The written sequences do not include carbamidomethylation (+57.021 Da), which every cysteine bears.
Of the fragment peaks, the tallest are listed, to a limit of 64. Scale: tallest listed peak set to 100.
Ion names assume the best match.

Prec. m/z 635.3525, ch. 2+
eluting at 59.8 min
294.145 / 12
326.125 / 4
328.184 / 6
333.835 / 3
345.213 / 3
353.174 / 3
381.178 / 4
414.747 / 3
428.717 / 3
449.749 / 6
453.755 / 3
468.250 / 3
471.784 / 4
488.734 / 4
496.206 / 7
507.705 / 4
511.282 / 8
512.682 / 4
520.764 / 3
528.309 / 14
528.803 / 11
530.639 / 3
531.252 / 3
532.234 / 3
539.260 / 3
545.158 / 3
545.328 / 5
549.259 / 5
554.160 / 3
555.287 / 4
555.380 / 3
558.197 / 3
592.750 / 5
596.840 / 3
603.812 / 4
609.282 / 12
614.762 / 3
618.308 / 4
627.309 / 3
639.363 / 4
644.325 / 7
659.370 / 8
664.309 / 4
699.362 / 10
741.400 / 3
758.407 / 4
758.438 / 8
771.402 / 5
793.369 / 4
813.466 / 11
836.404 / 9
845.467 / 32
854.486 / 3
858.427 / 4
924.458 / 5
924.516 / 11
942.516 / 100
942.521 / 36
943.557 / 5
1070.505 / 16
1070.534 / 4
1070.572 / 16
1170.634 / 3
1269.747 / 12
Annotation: 328.184: b3 | 345.213: y3 | 511.282: int PSVNL | 528.309: y10^2 | 545.328: y5 | 659.370: y6 | 758.438: y7 | 845.467: y8 | 924.516: y9-18 | 942.521: y9 | 1170.634: y11
Putative IDs:
* VDLPSVNLSTPK [very high, 99%]
Mods: none | Molecular formula: C56H96N14O19 | Calculated monoisotopic mass: 1268.6976 Da | Mass error: -5.6 ppm | Matched intensity: 27% | Cleavages seen: 8 of 11

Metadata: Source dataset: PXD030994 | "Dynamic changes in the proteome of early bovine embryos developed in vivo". Sample organism: Bos taurus. Experimental condition: strain: Holstein (donor dams); material: pooled embryos; setting: developed in vivo; time: blastocyst. The proteins were cleaved with trypsin. Source instrument: timsTOF Pro.